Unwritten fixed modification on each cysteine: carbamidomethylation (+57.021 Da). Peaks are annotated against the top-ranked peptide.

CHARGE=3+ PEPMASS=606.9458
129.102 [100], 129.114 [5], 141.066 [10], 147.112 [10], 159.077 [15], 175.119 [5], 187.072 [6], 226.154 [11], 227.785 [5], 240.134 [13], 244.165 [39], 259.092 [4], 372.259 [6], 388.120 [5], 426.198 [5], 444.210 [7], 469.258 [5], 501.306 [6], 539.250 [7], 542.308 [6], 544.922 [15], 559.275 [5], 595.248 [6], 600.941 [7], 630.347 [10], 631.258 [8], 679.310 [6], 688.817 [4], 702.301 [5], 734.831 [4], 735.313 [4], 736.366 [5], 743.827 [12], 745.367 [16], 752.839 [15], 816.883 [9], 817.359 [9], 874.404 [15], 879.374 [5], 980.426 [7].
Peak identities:
  129.102 y1-H2O
  244.165 y2
  745.367 y6
  544.922 y13³⁺
  874.404 y7
  159.077 a2
  752.839 y12²⁺
  743.827 y12-H2O²⁺
  226.154 y2-H2O
  147.112 y1
  630.347 y5
  816.883 y13²⁺
  600.941 parent-H2O³⁺
  444.210 b4
  187.072 b2
  372.259 y3
  501.306 y4
  679.310 y11-H2O²⁺
  595.248 b10²⁺
  559.275 y9²⁺
  702.301 b6
  426.198 b4-H2O
  259.092 internal EE
Candidates, best first:
#1 GEKEEEDKEDEEKPK: firm
Mods: none; Calculated monoisotopic mass: 1817.8167 Da; Precursor mass error: -0.6 ppm; Explained intensity: 75%; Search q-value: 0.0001; Protein match: Heat shock protein HSP 90-beta (Hsp90ab1, P11499)

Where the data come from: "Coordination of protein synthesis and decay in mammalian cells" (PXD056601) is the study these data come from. Organism(s): Mus musculus. Protease used: trypsin. Setup: Orbitrap Exploris 480, HCD.